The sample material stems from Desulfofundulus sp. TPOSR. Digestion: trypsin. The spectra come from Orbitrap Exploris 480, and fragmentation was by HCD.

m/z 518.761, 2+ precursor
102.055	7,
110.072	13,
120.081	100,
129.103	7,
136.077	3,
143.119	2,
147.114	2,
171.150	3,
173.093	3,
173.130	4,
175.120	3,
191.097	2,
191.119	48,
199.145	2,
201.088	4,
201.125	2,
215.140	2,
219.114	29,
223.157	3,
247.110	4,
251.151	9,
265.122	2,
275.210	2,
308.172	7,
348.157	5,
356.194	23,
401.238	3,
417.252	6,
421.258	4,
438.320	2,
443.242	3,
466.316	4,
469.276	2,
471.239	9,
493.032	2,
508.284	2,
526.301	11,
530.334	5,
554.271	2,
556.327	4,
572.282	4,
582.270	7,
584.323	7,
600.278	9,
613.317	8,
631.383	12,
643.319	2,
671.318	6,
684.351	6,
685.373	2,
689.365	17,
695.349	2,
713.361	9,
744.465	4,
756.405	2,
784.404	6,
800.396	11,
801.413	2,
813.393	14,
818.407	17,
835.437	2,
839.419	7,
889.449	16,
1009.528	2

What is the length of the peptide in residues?
9 residues in total.

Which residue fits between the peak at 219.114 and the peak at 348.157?
The spacing of 129.043 matches glutamate (E), whose residue mass is 129.043.

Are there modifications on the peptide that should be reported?
No, nothing to report.

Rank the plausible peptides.
FAEYGIHLS [99%]

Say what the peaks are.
[(356.19, "y3"), (469.28, "y4"), (526.30, "y5"), (689.37, "y6"), (818.41, "y7"), (889.45, "y8"), (219.11, "b2"), (348.16, "b3"), (201.13, "y2-H2O"), (800.40, "y7-H2O"), (191.12, "a2"), (173.09, "internal-AE-CO"), (201.09, "internal-AE"), (223.16, "internal-IH-CO"), (251.15, "internal-IH"), (308.17, "internal-GIH"), (421.26, "internal-GIHL"), (471.24, "internal-YGIH"), (102.06, "Imm-E"), (110.07, "Imm-H"), (120.08, "Imm-F"), (136.08, "Imm-Y")]

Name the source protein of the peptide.
Homocitrate synthase (nifV, A0A6N7IQ17, Desulfofundulus thermobenzoicus), residues 337 to 345 (not unique: other genes encoding it, 1).

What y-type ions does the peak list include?
y3, y4, y5, y6, y7 and y8.

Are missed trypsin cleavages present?
No site was missed.